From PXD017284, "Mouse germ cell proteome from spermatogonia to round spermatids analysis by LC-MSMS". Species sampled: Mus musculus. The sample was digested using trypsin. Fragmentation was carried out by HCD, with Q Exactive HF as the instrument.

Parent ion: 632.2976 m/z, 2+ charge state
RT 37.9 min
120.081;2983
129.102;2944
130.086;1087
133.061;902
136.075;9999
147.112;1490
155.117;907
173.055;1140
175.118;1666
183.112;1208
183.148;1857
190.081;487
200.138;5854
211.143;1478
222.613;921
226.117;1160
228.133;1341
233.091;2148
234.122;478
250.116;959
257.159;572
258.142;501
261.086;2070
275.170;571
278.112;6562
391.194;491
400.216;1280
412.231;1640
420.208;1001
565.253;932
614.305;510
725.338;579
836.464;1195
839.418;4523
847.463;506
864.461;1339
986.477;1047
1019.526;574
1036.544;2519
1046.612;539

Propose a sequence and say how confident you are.
#1 YNFPQMAHQK (0.99)

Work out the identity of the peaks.
m/z 120.08: immonium F
m/z 129.10: y1-H2O
m/z 130.09: y1-NH3
m/z 136.08: immonium Y
m/z 147.11: y1
m/z 226.12: internal PQ
m/z 250.12: a2
m/z 257.16: y2-H2O
m/z 258.14: y2-NH3
m/z 261.09: b2-NH3
m/z 275.17: y2
m/z 278.11: b2
m/z 412.23: y3
m/z 420.21: y7^2+
m/z 565.25: internal PQMAH
m/z 614.31: y5
m/z 725.34: y6-NH3
m/z 839.42: y7
m/z 986.48: y8

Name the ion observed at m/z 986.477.
What appears at m/z 986.477 is y8, namely the last 8 residues (FPQMAHQK), charge 1+.

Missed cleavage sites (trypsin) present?
Missed cleavages: none.

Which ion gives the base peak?
The ion observed at m/z 136.075 is immonium Y. It represents the immonium ion of tyrosine.

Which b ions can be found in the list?
b2.